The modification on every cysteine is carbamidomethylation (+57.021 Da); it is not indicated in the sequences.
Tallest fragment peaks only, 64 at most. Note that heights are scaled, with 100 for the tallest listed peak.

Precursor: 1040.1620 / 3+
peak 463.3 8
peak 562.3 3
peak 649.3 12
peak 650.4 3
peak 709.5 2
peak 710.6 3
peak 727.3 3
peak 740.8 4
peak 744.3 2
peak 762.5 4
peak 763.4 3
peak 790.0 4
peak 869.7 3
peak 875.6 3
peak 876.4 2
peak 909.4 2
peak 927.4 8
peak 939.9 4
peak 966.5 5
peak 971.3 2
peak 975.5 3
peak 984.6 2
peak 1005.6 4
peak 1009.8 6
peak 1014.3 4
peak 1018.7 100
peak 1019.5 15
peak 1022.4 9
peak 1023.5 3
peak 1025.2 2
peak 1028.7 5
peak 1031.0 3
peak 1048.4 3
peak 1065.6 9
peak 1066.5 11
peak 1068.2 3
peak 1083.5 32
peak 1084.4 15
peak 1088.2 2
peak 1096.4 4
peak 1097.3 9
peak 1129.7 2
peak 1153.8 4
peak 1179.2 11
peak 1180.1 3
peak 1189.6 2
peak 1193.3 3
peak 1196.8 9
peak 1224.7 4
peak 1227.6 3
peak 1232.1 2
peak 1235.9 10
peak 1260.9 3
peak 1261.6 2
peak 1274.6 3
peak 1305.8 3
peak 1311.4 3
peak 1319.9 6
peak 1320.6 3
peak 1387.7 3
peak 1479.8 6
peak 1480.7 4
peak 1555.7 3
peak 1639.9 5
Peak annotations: y4+ (463.3); y5+ (562.3); y6+ (649.3); y7+ (762.5); y8+ (875.6); y12+ (1305.8); y14+ (1479.8); y15++ (790.0); y20++ (1018.7); y21++ (1068.2); y24++ (1196.8); y25++ (1232.1); y26++ (1260.9); b8+ (727.3); b10+ (927.4); b11+ (984.6); b12+ (1083.5); b18+ (1639.9); b22++ (1022.4); b25++ (1179.2); b26++ (1235.9); b10-H2O+ (909.4); b11-H2O+ (966.5); b12-NH3+ (1066.5); b23++ or b12-H2O+ (1065.6); y6+ iso1 (650.4); b12+ iso1 (1084.4); y14+ iso1 (1480.7)
Assignment: QNIGGEGASLGVPSDSAVSSDNSNLLSVSDNK (confidence 90%)
Formula: C126H208N38O54 | Error: -1.8 ppm | Backbone bonds with an ion: 15 of 31 | Measured neutral mass: 3117.464 Da | Order not shown by the fragments: Q1-E6, S9-L10, P13-A17, D21-N22, S23-N24, S29-K32

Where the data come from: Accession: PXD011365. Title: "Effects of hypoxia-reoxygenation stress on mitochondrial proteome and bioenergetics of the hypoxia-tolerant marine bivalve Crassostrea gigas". Sample source (organism): Magallana gigas. Sample conditions: material: gill mitochondria; extract: phosphoprotein-enriched mitochondrial proteins. Digestion enzyme: trypsin. Low-resolution MS/MS; allow 0.5 m/z on fragment masses.